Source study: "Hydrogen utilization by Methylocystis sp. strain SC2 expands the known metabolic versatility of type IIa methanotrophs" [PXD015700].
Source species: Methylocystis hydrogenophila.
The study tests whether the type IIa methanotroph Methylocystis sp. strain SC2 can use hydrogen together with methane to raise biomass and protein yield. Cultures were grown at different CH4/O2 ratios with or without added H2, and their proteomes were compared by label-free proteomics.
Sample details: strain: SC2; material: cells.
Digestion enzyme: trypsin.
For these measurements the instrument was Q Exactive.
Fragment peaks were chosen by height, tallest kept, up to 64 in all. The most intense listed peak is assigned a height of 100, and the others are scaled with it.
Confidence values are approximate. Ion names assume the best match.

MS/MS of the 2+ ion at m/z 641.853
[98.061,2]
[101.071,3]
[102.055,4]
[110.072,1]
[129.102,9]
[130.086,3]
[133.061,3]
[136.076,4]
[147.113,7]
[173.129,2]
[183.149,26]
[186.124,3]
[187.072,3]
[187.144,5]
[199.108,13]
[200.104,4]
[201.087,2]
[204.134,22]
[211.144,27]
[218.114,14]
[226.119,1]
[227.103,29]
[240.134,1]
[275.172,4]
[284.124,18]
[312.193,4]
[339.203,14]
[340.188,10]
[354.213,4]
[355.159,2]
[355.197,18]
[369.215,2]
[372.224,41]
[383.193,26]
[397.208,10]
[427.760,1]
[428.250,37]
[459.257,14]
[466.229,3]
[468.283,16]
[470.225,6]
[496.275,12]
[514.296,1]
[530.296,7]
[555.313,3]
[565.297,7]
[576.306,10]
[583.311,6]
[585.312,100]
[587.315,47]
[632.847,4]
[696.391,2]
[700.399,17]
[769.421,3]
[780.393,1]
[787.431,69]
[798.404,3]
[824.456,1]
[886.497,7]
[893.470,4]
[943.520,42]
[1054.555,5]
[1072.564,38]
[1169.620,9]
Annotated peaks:
mz,ion
147.113,y1
204.134,y2
275.172,y3
372.224,y4
459.257,y5
530.296,y6
587.315,y7
700.399,y8
787.431,y9
886.497,y10
943.520,y11
1072.564,y12
1169.620,y13
585.312,y13²⁺
211.144,b2
340.188,b3
397.208,b4
496.275,b5
583.311,b6
696.391,b7
824.456,b9
129.102,y1-H2O
130.086,y1-NH3
186.124,y2-H2O
354.213,y4-H2O
355.197,y4-NH3
769.421,y9-H2O
1054.555,y12-H2O
576.306,y13-H2O²⁺
565.297,b6-H2O
893.470,b10-H2O
183.149,a2
312.193,a3
369.215,a4
468.283,a5
555.313,a6
632.847,prec-H2O²⁺
187.072,internal-EG
199.108,internal-PE-CO
226.119,internal-PAG
227.103,internal-PE
284.124,internal-PEG
383.193,internal-PEGV
470.225,internal-PEGVS
102.055,immonium E
Assignment: LPEGVSIGASPAGK (very high)
Formula: C56H95N15O19
Backbone bonds with an ion: 13 of 13
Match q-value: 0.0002
Order not fixed by the main ion series: none